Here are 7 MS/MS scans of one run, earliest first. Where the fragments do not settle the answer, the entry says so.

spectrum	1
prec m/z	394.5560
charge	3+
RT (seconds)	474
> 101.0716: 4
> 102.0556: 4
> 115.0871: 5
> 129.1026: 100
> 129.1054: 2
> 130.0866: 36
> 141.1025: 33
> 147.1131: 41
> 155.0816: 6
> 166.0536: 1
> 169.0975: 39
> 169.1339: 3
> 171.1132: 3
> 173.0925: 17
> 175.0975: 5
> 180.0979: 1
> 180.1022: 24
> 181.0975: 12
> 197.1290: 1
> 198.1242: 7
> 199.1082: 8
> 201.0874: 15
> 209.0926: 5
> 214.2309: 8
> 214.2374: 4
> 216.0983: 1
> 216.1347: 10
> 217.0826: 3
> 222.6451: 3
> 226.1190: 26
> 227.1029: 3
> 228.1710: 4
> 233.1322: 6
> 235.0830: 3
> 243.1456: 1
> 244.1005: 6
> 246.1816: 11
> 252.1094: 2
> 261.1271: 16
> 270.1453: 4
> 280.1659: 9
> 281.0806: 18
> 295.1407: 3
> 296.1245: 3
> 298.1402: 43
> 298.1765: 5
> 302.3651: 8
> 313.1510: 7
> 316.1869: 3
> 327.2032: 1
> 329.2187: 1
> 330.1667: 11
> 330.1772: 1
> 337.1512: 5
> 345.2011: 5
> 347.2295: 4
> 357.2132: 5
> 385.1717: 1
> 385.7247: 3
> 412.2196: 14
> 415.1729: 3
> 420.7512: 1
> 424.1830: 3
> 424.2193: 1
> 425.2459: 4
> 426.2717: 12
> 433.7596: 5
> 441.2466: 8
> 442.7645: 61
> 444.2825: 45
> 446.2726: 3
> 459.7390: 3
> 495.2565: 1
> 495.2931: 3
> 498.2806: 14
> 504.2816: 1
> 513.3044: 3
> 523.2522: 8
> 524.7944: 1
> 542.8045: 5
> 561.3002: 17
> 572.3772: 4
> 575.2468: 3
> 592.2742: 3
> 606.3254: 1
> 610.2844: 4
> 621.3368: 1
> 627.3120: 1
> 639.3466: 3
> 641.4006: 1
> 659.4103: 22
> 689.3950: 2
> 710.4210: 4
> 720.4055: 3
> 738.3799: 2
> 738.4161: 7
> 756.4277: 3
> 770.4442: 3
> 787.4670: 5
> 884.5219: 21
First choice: PAEPQSKPTVK
Assignment confidence: very strong, 99%
Error: +0.8 ppm
Matched intensity: 74%
Species: Legionella pneumophila
What each peak is: 147.1131 (y1+), 246.1816 (y2+), 347.2295 (y3+), 444.2825 (y4+), 222.6451 (y4++), 572.3772 (y5+), 659.4103 (y6+), 787.4670 (y7+), 884.5219 (y8+), 442.7645 (y8++), 542.8045 (y10++), 169.0975 (b2+), 298.1402 (b3+), 523.2522 (b5+), 610.2844 (b6+), 738.3799 (b7+), 129.1026 (y1-H2O+), 130.0866 (y1-NH3+), 228.1710 (y2-H2O+), 329.2187 (y3-H2O+), 426.2717 (y4-H2O+), 641.4006 (y6-H2O+), 770.4442 (y7-NH3+), 385.7247 (y7-NH3++), 433.7596 (y8-H2O++), 498.2806 (y9-H2O++), 592.2742 (b6-H2O+), 459.7390 (b9-H2O++), 141.1025 (a2+), 270.1453 (a3+), 495.2565 (a5+), 171.1132 (int. PT-CO), 173.0925 (int. AE-CO), 181.0975 (int. PT-H2O), 198.1242 (int. PQ-CO), 199.1082 (int. PT), 201.0874 (int. AE), 209.0926 (int. EP-H2O), 216.0983 (int. QS), 216.1347 (int. SK), 226.1190 (int. PQ), 227.1029 (int. EP), 280.1659 (int. PTV-H2O), 295.1407 (int. PQS-H2O), 298.1765 (int. PTV), 313.1510 (int. PQS), 327.2032 (int. KPT), 441.2466 (int. PQSK), 639.3466 (int. PQSKPT), 101.0716 (Imm-Q), 102.0556 (Imm-E)

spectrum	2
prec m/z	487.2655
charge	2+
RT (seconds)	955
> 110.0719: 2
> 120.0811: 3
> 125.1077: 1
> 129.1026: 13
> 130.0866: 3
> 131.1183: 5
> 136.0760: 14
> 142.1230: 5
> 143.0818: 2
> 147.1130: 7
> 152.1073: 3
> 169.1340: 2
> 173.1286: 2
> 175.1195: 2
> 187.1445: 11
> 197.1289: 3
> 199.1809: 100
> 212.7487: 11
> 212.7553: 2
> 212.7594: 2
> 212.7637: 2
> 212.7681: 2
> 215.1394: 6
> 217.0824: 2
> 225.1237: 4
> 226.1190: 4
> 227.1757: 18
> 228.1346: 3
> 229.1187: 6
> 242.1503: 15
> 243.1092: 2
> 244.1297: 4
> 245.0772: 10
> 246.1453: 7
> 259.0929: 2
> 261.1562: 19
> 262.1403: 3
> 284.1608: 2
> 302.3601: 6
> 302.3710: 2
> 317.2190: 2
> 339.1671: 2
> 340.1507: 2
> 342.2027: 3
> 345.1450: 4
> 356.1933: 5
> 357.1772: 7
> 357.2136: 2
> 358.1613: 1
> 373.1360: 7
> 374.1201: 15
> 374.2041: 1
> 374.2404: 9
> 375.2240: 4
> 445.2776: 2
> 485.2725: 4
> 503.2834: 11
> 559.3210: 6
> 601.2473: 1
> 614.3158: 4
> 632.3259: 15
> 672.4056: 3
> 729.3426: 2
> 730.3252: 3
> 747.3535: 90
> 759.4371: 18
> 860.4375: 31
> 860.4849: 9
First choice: IIDEQ(+0.98)LNK
Assignment confidence: strong, 95%
Error: +3.8 ppm
Matched intensity: 67%
Species: Legionella pneumophila
What each peak is: 147.1130 (y1+), 261.1562 (y2+), 374.2404 (y3+), 503.2834 (y4+), 632.3259 (y5+), 747.3535 (y6+), 860.4375 (y7+), 227.1757 (b2+), 342.2027 (b3+), 129.1026 (y1-H2O+), 130.0866 (y1-NH3+), 244.1297 (y2-NH3+), 357.2136 (y3-NH3+), 485.2725 (y4-H2O+), 614.3158 (y5-H2O+), 729.3426 (y6-H2O+), 730.3252 (y6-NH3+), 199.1809 (a2+), 217.0824 (int. DE-CO), 228.1346 (int. LN), 229.1187 (int. ID), 245.0772 (int. DE), 259.0929 (int. EQ(+0.98)), 340.1507 (int. IDE-H2O), 357.1772 (int. Q(+0.98)LN), 358.1613 (int. IDE), 374.1201 (int. DEQ(+0.98))

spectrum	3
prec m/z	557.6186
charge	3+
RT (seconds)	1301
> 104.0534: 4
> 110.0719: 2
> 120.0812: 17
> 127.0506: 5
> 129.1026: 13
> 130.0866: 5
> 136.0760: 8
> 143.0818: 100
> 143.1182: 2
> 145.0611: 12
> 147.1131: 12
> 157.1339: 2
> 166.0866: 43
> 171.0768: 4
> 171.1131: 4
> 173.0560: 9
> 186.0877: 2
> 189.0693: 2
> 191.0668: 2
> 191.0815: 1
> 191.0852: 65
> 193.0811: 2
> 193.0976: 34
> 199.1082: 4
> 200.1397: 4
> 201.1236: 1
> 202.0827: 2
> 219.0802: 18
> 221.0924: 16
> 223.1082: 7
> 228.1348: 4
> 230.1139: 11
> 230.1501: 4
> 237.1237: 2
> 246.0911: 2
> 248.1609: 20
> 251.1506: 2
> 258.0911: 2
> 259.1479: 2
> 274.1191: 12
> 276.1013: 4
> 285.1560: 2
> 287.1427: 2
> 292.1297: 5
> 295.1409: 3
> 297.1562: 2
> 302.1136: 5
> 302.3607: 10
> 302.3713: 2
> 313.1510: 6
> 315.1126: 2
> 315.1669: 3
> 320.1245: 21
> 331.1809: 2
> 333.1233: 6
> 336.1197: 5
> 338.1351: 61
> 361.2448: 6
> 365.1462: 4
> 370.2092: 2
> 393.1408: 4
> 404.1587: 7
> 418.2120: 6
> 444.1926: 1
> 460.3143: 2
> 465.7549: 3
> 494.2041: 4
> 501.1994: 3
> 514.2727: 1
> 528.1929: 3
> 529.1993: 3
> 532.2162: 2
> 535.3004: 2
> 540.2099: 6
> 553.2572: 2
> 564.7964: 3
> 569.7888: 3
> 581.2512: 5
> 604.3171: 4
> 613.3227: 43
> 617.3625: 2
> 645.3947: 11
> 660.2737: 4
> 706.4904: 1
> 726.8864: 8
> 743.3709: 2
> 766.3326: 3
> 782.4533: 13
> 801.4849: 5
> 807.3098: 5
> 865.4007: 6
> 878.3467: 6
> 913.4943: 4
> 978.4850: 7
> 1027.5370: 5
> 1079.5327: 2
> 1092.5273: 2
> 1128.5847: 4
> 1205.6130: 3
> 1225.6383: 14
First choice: SMGGIPTNMHGQVITK
Assignment confidence: very strong, 99%
Error: +3.6 ppm
Matched intensity: 36%
Species: Legionella pneumophila
What each peak is: 147.1131 (y1+), 248.1609 (y2+), 361.2448 (y3+), 460.3143 (y4+), 645.3947 (y6+), 782.4533 (y7+), 913.4943 (y8+), 1027.5370 (y9+), 514.2727 (y9++), 1128.5847 (y10+), 564.7964 (y10++), 1225.6383 (y11+), 613.3227 (y11++), 726.8864 (y14++), 219.0802 (b2+), 276.1013 (b3+), 333.1233 (b4+), 129.1026 (y1-H2O+), 130.0866 (y1-NH3+), 230.1501 (y2-H2O+), 604.3171 (y11-H2O++), 258.0911 (b3-H2O+), 315.1126 (b4-H2O+), 191.0852 (a2+), 228.1348 (int. GGI), 246.0911 (int. MGG), 285.1560 (int. GQV), 295.1409 (int. PTN-H2O), 313.1510 (int. PTN), 444.1926 (int. PTNM), 581.2512 (int. PTNMH), 104.0534 (Imm-M), 110.0719 (Imm-H)

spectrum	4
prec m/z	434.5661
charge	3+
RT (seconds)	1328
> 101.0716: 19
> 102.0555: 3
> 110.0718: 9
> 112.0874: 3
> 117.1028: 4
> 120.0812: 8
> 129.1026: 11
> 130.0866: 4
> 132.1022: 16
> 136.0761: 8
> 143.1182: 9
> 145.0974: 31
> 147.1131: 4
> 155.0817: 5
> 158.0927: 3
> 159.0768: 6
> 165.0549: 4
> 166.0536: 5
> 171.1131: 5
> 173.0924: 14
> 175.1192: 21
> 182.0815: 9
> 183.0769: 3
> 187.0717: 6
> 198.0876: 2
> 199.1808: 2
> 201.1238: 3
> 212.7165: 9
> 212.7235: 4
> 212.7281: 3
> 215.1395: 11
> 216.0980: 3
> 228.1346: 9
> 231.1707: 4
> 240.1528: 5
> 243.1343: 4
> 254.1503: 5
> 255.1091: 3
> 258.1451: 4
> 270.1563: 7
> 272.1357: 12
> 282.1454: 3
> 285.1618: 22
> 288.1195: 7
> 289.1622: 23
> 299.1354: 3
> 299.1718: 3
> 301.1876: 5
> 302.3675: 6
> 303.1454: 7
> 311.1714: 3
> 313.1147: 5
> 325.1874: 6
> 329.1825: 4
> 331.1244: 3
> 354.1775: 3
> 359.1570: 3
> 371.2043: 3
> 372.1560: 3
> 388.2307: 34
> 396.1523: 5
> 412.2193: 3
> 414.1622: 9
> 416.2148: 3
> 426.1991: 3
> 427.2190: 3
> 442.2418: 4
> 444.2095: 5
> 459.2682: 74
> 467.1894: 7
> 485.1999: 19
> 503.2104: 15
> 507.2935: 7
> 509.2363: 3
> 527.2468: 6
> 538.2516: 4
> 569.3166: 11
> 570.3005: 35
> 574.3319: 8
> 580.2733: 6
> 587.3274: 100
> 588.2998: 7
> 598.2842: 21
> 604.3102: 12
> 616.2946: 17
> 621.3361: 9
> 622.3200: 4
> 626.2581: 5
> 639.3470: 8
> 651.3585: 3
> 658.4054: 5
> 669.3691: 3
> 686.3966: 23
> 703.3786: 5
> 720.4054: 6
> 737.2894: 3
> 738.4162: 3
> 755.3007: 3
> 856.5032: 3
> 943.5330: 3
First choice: TADASGLVQAVNR
Assignment confidence: very strong, 99%
Error: +2.3 ppm
Matched intensity: 61%
Species: Legionella pneumophila
What each peak is: 175.1192 (y1+), 289.1622 (y2+), 388.2307 (y3+), 459.2682 (y4+), 587.3274 (y5+), 686.3966 (y6+), 856.5032 (y8+), 943.5330 (y9+), 173.0924 (b2+), 288.1195 (b3+), 359.1570 (b4+), 503.2104 (b6+), 616.2946 (b7+), 158.0927 (y1-NH3+), 272.1357 (y2-NH3+), 371.2043 (y3-NH3+), 442.2418 (y4-NH3+), 570.3005 (y5-NH3+), 669.3691 (y6-NH3+), 155.0817 (b2-H2O+), 485.1999 (b6-H2O+), 598.2842 (b7-H2O+), 145.0974 (a2+), 588.2998 (a7+), 143.1182 (int. GL-CO), 159.0768 (int. AS), 171.1131 (int. GL), 187.0717 (int. AD), 198.0876 (int. ASG-H2O), 216.0980 (int. ASG), 228.1346 (int. VQ), 258.1451 (int. SGL), 299.1718 (int. VQA), 329.1825 (int. ASGL), 331.1244 (int. DASG), 101.0716 (Imm-Q), 112.0874 (Imm-R-NH3)

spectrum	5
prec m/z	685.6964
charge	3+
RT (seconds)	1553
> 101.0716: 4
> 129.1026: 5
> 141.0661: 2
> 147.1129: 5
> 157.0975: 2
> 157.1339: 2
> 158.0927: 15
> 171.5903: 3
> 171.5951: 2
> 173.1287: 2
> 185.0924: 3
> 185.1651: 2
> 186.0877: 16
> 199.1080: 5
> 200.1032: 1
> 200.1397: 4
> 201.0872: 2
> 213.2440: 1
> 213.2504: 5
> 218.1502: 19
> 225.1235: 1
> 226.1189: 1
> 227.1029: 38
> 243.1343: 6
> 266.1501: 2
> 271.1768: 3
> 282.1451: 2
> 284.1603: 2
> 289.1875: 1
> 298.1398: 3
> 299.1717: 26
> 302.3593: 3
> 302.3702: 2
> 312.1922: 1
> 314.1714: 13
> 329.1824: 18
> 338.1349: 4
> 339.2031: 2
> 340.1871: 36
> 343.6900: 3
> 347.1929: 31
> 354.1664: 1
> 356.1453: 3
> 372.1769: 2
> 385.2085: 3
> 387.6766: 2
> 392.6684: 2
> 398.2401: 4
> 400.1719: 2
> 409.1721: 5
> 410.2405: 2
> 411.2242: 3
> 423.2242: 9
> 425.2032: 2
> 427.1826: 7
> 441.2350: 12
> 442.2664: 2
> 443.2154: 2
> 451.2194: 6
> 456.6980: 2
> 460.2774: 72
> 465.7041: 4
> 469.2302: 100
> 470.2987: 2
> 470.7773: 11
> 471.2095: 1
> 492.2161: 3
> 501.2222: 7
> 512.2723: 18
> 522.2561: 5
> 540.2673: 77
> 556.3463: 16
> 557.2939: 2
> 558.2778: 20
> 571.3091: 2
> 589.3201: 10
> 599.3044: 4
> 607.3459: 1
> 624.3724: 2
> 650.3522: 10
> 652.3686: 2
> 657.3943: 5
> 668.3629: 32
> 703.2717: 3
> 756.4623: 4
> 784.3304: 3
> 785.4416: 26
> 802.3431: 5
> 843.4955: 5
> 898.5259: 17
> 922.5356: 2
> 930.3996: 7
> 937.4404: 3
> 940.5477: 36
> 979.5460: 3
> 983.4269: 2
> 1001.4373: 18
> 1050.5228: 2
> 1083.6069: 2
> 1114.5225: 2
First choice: TDHTM(+15.99)TVQAIPSVTPGIAAK with an M+1 precursor
Assignment confidence: very strong, 99%
Matched intensity: 20%
What each peak is: 147.1129 (y1+), 218.1502 (y2+), 289.1875 (y3+), 556.3463 (y6+), 657.3943 (y7+), 756.4623 (y8+), 843.4955 (y9+), 940.5477 (y10+), 470.7773 (y10++), 703.2717 (b6+), 802.3431 (b7+), 930.3996 (b8+), 465.7041 (b8++), 1001.4373 (b9+), 501.2222 (b9++), 1114.5225 (b10+), 129.1026 (y1-H2O+), 200.1397 (y2-H2O+), 271.1768 (y3-H2O+), 442.2664 (y5-NH3+), 922.5356 (y10-H2O+), 784.3304 (b7-H2O+), 392.6684 (b7-H2O++), 456.6980 (b8-H2O++), 937.4404 (b9-CH4SO+), 983.4269 (b9-H2O+), 492.2161 (b9-H2O++), 1050.5228 (b10-CH4SO+), 101.0716 (Imm-Q)

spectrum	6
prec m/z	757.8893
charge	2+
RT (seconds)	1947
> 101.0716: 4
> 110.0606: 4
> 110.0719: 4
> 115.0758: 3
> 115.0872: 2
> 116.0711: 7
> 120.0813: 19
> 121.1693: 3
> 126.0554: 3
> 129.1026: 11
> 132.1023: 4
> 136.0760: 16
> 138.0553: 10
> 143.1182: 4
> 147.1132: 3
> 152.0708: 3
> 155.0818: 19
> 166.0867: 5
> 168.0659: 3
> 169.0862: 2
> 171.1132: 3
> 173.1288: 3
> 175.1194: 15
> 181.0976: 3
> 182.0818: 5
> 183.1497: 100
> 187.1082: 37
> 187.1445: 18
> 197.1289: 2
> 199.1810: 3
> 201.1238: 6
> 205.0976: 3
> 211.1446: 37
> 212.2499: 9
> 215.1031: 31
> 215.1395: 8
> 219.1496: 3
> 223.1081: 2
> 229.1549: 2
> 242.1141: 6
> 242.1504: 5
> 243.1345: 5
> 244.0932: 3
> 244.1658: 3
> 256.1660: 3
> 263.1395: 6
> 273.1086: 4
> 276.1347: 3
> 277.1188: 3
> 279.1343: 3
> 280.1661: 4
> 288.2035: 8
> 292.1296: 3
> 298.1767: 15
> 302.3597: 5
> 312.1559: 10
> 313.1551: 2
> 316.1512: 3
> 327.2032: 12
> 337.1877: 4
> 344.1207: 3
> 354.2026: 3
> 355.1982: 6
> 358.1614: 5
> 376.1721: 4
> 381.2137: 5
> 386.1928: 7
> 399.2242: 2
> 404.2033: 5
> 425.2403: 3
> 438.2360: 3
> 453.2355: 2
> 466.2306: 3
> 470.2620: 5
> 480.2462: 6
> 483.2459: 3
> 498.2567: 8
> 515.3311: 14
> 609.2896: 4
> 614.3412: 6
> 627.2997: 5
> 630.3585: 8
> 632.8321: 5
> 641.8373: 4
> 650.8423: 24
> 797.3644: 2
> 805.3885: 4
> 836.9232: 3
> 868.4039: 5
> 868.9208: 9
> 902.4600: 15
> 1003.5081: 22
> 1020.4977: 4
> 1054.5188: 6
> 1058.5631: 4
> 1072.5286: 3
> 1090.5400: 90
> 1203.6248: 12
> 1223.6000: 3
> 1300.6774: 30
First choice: AE(+14.02)PISTE(+14.02)EDNLIR
Assignment confidence: weak, 50%
Other contenders: AE(+14.02)PISTEE(+14.02)DNLIR (weak, 40%)
The peaks do not settle the modification site.
What each peak is (first sequence): 175.1194 (y1+), 288.2035 (y2+), 515.3311 (y4+), 630.3585 (y5+), 902.4600 (y7+), 1003.5081 (y8+), 1090.5400 (y9+), 1203.6248 (y10+), 1300.6774 (y11+), 650.8423 (y11++), 215.1031 (b2+), 312.1559 (b3+), 425.2403 (b4+), 1072.5286 (y9-H2O+), 641.8373 (y11-H2O++), 187.1082 (a2+), 280.1661 (int. PIS-H2O), 298.1767 (int. PIS), 354.2026 (int. E(+14.02)PI), 399.2242 (int. PIST)

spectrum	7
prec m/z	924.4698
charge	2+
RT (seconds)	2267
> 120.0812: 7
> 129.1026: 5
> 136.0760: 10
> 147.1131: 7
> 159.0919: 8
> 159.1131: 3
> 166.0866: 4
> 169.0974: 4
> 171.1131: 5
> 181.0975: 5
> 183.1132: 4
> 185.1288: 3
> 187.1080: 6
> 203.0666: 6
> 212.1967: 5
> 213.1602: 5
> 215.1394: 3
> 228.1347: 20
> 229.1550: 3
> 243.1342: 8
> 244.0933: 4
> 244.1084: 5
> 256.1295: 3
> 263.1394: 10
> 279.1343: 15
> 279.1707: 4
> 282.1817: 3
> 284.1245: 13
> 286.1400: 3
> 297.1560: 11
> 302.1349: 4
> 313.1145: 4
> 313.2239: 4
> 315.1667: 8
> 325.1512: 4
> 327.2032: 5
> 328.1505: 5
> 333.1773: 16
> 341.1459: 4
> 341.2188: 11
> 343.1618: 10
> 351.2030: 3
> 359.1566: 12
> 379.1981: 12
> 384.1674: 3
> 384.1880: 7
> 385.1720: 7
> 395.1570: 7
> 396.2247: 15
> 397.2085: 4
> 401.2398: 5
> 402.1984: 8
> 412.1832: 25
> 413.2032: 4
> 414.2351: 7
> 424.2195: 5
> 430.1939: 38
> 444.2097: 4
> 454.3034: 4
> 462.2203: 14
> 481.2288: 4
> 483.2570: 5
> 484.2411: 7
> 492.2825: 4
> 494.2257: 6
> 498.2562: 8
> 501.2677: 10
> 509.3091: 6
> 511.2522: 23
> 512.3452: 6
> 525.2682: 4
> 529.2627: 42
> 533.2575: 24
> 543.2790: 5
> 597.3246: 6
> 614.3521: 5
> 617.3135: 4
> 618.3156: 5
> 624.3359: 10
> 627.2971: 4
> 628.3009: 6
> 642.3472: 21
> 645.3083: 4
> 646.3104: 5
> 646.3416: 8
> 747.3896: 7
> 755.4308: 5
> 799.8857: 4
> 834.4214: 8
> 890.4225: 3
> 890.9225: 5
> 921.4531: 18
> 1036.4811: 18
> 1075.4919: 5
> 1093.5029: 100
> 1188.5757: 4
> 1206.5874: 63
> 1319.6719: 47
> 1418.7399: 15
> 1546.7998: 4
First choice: DSVGAVILGDSSTLAEGQ(+0.98)K
Assignment confidence: very strong, 98%
Error: +4.9 ppm
Matched intensity: 68%
Species: Legionella pneumophila
What each peak is: 147.1131 (y1+), 333.1773 (y3+), 462.2203 (y4+), 533.2575 (y5+), 646.3416 (y6+), 747.3896 (y7+), 834.4214 (y8+), 921.4531 (y9+), 1036.4811 (y10+), 1093.5029 (y11+), 1206.5874 (y12+), 1319.6719 (y13+), 1418.7399 (y14+), 1546.7998 (y16+), 203.0666 (b2+), 302.1349 (b3+), 359.1566 (b4+), 430.1939 (b5+), 529.2627 (b6+), 642.3472 (b7+), 755.4308 (b8+), 129.1026 (y1-H2O+), 315.1667 (y3-H2O+), 444.2097 (y4-H2O+), 1075.4919 (y11-H2O+), 1188.5757 (y12-H2O+), 284.1245 (b3-H2O+), 341.1459 (b4-H2O+), 412.1832 (b5-H2O+), 511.2522 (b6-H2O+), 624.3359 (b7-H2O+), 402.1984 (a5+), 501.2677 (a6+), 614.3521 (a7+), 159.1131 (int. SV-CO), 169.0974 (int. SV-H2O), 171.1131 (int. AV), 185.1288 (int. LA), 187.1080 (int. SV), 213.1602 (int. VI), 215.1394 (int. TL), 228.1347 (int. VGA), 286.1400 (int. LGD), 327.2032 (int. VGAV), 341.2188 (int. GAVI)

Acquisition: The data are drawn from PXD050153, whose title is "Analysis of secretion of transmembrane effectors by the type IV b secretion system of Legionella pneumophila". Origin (species): Legionella pneumophila. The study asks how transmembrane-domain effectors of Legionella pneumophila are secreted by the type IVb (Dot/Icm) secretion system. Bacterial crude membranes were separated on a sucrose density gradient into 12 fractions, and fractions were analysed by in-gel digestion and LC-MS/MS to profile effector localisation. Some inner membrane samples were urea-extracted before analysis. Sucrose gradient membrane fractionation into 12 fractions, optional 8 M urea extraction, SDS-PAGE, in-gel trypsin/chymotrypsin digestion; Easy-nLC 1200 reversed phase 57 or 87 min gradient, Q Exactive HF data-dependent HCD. Proteins were proteolysed with trypsin. MS/MS fragmentation: HCD.